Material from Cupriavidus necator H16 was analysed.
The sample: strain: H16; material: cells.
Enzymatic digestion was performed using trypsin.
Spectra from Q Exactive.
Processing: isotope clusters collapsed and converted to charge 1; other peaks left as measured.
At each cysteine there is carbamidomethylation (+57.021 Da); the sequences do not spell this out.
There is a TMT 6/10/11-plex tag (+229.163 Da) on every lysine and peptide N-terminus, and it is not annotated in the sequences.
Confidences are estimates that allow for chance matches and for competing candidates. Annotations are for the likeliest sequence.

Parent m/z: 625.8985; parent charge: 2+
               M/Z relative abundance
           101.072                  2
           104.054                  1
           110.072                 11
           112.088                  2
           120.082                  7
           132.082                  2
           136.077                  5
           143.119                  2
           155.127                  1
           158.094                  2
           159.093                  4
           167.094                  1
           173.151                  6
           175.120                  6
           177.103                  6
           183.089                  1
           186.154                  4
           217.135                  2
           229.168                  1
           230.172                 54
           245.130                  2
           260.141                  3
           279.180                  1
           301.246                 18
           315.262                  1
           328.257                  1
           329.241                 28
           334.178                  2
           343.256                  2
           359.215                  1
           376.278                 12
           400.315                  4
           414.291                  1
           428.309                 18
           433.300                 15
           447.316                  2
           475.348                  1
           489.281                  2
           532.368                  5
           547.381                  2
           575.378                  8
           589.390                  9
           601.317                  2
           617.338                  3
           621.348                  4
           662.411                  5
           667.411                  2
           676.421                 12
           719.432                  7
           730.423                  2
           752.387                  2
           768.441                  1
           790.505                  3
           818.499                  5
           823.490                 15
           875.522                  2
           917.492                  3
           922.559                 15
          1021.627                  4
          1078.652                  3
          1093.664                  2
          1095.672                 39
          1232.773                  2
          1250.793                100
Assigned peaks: 1250.793 (precursor), 230.172 (cleaved tag), 329.241 (b1), 301.246 (a1), 428.309 (b2), 922.559 (y7), 823.490 (y6), 433.300 (y2), 376.278 (y1), 676.421 (y5), 589.390 (y4), 575.378 (b3), 120.082 (imm F), 719.432 (b5), 662.411 (b4), 818.499 (b6), 532.368 (y3), 400.315 (a2), 790.505 (a6), 875.522 (b7), 547.381 (a3), 334.178 (internal VFS)
First choice: VVFSGVGK - 99%
Elemental formula: C53[13C]8H101N11[15N]2O14; Monoisotopic mass: 1249.7800 Da; Bonds covered: 7 of 7; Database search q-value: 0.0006; Source protein: Diaminopimelate decarboxylase (lysA2, Q0K660); Protein positions: 100-107; Organism: Cupriavidus necator; Measured neutral mass: 1249.782 Da; Residues the ladder does not order: none